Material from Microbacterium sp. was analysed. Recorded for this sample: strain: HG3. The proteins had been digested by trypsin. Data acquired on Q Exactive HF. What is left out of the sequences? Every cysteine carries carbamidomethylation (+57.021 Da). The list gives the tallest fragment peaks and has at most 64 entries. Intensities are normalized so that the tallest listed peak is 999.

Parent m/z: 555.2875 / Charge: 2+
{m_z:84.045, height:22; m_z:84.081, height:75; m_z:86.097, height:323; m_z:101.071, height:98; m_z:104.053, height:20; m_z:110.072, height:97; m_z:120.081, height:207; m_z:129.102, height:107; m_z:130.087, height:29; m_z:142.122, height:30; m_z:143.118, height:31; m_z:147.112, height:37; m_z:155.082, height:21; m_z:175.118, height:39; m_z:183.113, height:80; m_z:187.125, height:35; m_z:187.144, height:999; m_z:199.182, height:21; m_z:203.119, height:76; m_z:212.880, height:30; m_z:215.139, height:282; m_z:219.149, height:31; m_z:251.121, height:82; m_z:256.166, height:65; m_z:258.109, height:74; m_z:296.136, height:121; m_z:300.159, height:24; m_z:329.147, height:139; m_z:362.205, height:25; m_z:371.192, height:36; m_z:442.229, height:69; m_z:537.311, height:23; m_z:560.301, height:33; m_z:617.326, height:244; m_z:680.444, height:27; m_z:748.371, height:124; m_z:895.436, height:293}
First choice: TIFMGPSTQK, very high
Modifications: none
Chemical formula: C49H80N12O15S
Monoisotopic mass: 1108.5587 Da
Matched intensity: 73%
Bonds covered: 5 of 9
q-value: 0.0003
Annotated peaks: {"imm. Q-NH3": 84.045, "imm. K-NH3": 84.081, "imm. L/I": 86.097, "imm. Q": 101.071, "imm. M": 104.053, "imm. F": 120.081, "y1-H2O": 129.102, "y1-NH3": 130.087, "y1": 147.112, "int. GP": 155.082, "a2": 187.144, "b2": 215.139, "y6-H2O^2+": 300.159, "b3": 362.205, "y5": 560.301, "y6": 617.326, "y7": 748.371, "y8": 895.436}